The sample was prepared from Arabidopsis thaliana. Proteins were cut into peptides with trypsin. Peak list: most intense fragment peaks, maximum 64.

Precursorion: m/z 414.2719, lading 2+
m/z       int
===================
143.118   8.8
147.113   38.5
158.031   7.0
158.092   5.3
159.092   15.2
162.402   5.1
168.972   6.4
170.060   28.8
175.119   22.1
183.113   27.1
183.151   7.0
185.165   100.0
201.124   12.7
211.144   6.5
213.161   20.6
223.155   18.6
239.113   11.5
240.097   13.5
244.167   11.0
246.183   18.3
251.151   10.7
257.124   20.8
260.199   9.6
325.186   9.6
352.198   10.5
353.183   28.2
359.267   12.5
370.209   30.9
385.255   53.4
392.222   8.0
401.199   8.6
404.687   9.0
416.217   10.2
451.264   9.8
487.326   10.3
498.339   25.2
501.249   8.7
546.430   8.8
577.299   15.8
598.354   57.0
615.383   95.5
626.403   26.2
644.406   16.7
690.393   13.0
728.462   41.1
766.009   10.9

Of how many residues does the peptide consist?
It has 7 residues.

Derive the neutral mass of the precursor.
826.529 Da, where the mass equals 2 times (m/z − 1.00728).

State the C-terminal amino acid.
Lysine, written K.

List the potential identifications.
1) VIQQIVK (98%)

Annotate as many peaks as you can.
  147.113 y1+
  185.165 a2+
  213.161 b2+
  244.167 y4++
  246.183 y2+
  257.124 internal QQ
  359.267 y3+
  370.209 internal IQQ
  451.264 b4-H2O+
  487.326 y4+
  598.354 y5-NH3+
  615.383 y5+
  728.462 y6+

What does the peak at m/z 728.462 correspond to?
That peak, m/z 728.462, is y6+: the last 6 residues (IQQIVK), charge 1+.

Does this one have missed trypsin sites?
None were missed.

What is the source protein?
Uncharacterized protein (AXX17_At5g16920, A0A178UJH9), residues 769 to 775 (not unique: other genes encoding it, 4).

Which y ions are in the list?
y1, y2, y3, y4, y5 and y6.